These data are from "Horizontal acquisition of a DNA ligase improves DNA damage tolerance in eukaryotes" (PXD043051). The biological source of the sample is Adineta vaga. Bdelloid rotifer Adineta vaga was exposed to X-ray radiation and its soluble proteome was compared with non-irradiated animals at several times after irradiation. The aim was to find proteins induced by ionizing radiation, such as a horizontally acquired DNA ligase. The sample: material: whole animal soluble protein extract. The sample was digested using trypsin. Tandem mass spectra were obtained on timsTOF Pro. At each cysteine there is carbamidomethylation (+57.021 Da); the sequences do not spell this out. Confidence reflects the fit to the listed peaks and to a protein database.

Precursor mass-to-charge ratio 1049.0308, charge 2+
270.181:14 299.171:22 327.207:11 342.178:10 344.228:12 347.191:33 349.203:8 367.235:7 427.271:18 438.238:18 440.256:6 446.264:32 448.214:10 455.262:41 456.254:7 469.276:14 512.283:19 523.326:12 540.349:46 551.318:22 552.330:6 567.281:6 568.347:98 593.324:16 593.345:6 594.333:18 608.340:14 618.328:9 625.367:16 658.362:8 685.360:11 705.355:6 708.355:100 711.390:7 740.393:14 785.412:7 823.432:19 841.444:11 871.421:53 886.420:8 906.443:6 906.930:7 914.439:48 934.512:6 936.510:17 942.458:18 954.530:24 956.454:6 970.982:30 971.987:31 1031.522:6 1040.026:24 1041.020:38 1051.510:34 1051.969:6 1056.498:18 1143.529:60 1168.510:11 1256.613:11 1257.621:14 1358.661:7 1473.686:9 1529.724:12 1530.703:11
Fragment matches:
* 347.19 = y3 +AEK
* 446.26 = y4 +V
* 593.32 = y5 +F
* 708.36 = y6 +N[Deamidated]
* 871.42 = y7 +Y
* 942.46 = y8 +A
* 1056.50 = y9 +N
* 1143.53 = y10 +S
* 1256.61 = y11 +I
* 1529.72 = y14 +GDT
* 914.44 = y17 2+ +GQI
* 970.98 = y18 2+ +I
* 270.18 = b3 +GVI
* 327.21 = b4 +G
* 455.26 = b5 +Q
* 568.35 = b6 +I
* 625.37 = b7 +G
* 740.39 = b8 +D
* 841.44 = b9 +T
* 954.53 = b10 +I
* 438.24 = b5-NH3
* 551.32 = b6-NH3
* 608.34 = b7-NH3
* 823.43 = b9-H2O
* 936.51 = b10-H2O
* 540.35 = a6
* 1040.03 = parent-H2O 2+
* 299.17 = internal IGQ
* 1257.62 = y11 13C
Best match: GVIGQIGDTISNAYN[Deamidated]FVAEK
Match confidence: 99%
PTMs: deamidation on N15
Elemental formula: C93H145N23O32
Monoisotopic mass: 2096.0426 Da
Bond coverage: 16 of 19
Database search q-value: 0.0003
Measured neutral mass: 2096.047 Da
Residues the ladder does not order: G1-V2, A18-K20